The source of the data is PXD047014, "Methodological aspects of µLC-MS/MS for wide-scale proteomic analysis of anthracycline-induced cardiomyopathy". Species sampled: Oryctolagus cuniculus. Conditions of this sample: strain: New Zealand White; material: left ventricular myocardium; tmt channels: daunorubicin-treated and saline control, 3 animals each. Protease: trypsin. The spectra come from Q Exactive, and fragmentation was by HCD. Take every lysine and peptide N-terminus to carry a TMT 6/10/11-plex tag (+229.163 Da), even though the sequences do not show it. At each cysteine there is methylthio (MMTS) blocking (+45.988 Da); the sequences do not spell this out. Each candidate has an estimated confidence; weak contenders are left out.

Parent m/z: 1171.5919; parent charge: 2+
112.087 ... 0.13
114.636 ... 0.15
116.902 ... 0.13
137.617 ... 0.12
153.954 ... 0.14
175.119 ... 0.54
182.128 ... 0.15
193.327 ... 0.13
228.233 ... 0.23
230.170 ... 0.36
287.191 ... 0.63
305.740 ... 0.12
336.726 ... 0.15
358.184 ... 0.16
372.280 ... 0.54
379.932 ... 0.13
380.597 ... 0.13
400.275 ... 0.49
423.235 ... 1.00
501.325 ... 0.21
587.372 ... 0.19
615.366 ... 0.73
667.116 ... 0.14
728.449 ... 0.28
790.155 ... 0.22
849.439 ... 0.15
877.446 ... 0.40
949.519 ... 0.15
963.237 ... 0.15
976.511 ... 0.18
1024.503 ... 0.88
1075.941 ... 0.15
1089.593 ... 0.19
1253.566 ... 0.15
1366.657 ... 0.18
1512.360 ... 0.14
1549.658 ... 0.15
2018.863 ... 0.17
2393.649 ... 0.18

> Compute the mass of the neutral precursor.
In daltons, 2341.169, from (m/z − 1.00728) × 2.

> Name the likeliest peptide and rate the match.
GITNLCVIGGDGSLTGADTFR
How sure: 0.99

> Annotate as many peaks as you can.
175.119 is y1, 423.235 is y3, 1024.503 is y10, 1253.566 is y13, 1366.657 is y14, 287.191 is b1, 400.275 is b2, 501.325 is b3, 615.366 is b4, 728.449 is b5, 877.446 is b6, 976.511 is b7, 1089.593 is b8, 372.280 is a2, 587.372 is a4, 112.087 is immonium R-NH3, 230.170 is intact tag

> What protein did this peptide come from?
ATP-dependent 6-phosphofructokinase, muscle type (PFKM, P00511), residues 109 to 129.